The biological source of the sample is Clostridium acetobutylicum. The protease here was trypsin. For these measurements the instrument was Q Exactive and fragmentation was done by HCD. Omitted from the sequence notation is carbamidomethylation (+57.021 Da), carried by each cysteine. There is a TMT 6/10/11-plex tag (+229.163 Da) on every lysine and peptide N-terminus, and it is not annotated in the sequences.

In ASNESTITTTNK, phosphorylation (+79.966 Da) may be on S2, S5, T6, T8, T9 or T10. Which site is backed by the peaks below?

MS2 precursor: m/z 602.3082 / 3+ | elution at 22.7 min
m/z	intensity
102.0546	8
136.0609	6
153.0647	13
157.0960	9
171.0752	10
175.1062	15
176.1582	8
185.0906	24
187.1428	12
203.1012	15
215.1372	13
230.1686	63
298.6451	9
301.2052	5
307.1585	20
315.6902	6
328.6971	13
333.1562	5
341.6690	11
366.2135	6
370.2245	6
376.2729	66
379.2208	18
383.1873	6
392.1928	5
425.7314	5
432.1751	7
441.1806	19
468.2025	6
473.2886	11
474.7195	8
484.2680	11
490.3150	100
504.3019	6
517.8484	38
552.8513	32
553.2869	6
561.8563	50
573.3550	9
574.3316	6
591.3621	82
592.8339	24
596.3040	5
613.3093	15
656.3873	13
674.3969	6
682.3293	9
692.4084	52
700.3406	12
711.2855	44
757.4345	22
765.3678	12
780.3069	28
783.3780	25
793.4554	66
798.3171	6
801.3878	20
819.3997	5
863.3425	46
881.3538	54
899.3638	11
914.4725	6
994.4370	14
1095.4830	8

The signal assigned to b2 at 468.2025 and b4 at 711.2855 is compatible with S2 and not with S5. y7++ at 504.3019, b4 at 711.2855 and b5 at 798.3171: consistent with S2, not with T6. S2 fits b4 at 711.2855, y5 at 793.4554 and b6 at 899.3638; the alternative, T8, fails to. S2 bears the modification, and the peptide is AS(ph)NESTITTTNK.

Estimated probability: 99%
Fragment assignments:
y1: 376.2729
y2: 490.3150
y3: 591.3621
y4: 692.4084
y5: 793.4554
y7++: 504.3019
b1: 301.2052
b2: 468.2025
b4: 711.2855
b5: 798.3171
b6: 899.3638
y2-NH3: 473.2886
y3-H2O: 573.3550
y3-NH3: 574.3316
y4-H2O: 674.3969
b2-H3PO4: 370.2245
b3-H3PO4: 484.2680
b4-H3PO4: 613.3093
b5-H3PO4: 700.3406
b5-H2O: 780.3069
b6-H3PO4: 801.3878
b6-H2O: 881.3538
b7-H3PO4: 914.4725
b7-H2O: 994.4370
b8-H2O: 1095.4830
precursor-H2O+++: 596.3040
int. TT-CO: 175.1062
int. TT-H2O: 185.0906
int. TI-CO: 187.1428
int. TT: 203.1012
int. TI: 215.1372
immonium E: 102.0546
intact tag: 230.1686